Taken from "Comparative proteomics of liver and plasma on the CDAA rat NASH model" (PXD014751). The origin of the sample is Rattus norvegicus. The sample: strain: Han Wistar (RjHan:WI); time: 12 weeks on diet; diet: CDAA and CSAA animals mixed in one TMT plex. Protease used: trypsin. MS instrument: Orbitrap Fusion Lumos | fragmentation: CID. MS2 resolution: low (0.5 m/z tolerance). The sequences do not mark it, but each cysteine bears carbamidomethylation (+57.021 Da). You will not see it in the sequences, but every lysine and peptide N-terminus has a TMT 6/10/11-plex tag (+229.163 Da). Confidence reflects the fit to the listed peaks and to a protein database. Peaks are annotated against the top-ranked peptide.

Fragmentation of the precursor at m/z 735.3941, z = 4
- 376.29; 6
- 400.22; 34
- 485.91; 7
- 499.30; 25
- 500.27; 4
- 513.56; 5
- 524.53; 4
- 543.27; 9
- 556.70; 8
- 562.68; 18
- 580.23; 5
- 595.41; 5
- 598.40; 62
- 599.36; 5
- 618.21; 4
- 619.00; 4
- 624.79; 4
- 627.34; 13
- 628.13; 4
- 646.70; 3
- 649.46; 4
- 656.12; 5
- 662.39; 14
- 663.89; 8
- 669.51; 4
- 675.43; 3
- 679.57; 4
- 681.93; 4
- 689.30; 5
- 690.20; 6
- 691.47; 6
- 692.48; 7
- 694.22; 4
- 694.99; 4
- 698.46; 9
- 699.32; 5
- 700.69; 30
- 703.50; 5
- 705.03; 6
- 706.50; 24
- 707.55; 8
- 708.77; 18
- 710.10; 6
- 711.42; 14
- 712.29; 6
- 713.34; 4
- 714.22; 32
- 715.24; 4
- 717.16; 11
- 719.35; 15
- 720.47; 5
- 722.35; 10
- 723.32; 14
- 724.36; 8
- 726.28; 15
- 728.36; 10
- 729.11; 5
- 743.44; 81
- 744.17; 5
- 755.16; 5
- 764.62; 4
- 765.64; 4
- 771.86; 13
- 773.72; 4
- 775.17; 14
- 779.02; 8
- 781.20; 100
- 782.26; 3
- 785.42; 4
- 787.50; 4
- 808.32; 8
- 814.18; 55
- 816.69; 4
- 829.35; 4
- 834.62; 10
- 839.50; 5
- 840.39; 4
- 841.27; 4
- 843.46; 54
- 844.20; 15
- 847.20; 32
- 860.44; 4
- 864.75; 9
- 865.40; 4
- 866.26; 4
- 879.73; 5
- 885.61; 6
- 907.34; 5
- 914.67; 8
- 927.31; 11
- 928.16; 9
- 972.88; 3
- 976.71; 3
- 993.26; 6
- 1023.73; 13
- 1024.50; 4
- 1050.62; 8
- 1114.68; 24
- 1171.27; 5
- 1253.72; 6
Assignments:
m/z 400.22: y3
m/z 499.30: y4
m/z 500.27: y4 M+1
m/z 598.40: y5
m/z 599.36: y5 M+1
m/z 627.34: y11^2+
m/z 662.39: b4-NH3 or b16^3+
m/z 711.42: y6
m/z 712.29: y6 M+1
m/z 728.36: b11^2+
m/z 743.44: b18^3+
m/z 779.02: b12^2+
m/z 781.20: b19^3+
m/z 814.18: b20^3+
m/z 834.62: b13-H2O^2+
m/z 839.50: y7
m/z 843.46: b13^2+
m/z 847.20: b21^3+
m/z 1050.62: b17^2+
m/z 1114.68: b18^2+
m/z 1253.72: y11
Proposed peptide: AQLHVQGLLHETEPSDDQIVVPQR
How sure: very high
Intensity explained: 49%
Cleavages seen: 8 of 23
Order not shown by the fragments: A1-E11, P14-D17, P22-R24